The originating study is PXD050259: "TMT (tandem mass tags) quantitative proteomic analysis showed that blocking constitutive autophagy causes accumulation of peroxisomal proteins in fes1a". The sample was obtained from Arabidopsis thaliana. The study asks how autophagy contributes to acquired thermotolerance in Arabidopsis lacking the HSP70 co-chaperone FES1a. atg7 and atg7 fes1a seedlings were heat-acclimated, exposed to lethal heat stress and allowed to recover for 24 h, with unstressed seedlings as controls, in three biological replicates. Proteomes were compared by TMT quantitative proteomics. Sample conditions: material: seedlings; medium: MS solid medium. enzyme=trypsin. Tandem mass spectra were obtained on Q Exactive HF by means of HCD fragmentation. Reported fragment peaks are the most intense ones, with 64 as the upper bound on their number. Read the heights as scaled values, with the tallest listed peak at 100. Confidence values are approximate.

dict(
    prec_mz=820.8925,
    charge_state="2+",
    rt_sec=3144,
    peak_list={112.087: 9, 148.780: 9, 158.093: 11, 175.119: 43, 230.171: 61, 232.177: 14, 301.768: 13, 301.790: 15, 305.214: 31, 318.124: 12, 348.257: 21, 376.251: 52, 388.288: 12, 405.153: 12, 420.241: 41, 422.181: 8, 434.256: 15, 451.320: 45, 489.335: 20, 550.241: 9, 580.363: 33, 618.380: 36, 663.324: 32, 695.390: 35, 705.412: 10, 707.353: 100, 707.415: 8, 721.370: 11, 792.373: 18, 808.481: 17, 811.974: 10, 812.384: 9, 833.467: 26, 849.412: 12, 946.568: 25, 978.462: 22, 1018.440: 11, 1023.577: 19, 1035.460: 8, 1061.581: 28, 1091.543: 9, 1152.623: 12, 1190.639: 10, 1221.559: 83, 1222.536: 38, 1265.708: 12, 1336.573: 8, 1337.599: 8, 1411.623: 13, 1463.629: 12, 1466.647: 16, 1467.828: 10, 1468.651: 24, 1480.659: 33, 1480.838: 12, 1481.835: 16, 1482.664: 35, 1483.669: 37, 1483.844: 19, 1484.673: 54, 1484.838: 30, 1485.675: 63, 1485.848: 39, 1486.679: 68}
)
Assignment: [TMTpro]-DWNEELQSC[Carbamidomethyl]R [90%]
Formula: C62[13C]7H106N18[15N]2O24S | Calculated mass: 1639.7585 Da | Precursor error: +7.3 ppm | Cleavages seen: 7 of 9 | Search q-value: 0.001 | Neutral mass: 1639.770 Da | Residues whose order the peaks leave open: N3-E4, S8-C9
Fragment matches: 112.087 = Imm-R-NH3, 158.093 = y1-NH3, 175.119 = y1, 305.214 = tag ion, 318.124 = y2-NH3, 405.153 = y3-NH3, 420.241 = b1, 422.181 = y3, 550.241 = y4, 663.324 = y5, 792.373 = y6, 812.384 = precursor-NH3²⁺, 849.412 = b4, 978.462 = b5, 1018.440 = y8-NH3, 1035.460 = y8, 1091.543 = b6, 1466.647 = b9
Another precursor seems to contribute: [TMTpro]-ALESQIDEK[TMTpro]/2 at m/z 820.97, with 451.320 = y1, 489.335 = b2, 580.363 = y2, 618.380 = b3, 695.390 = y3, 705.412 = b4, 833.467 = b5, 1061.581 = b7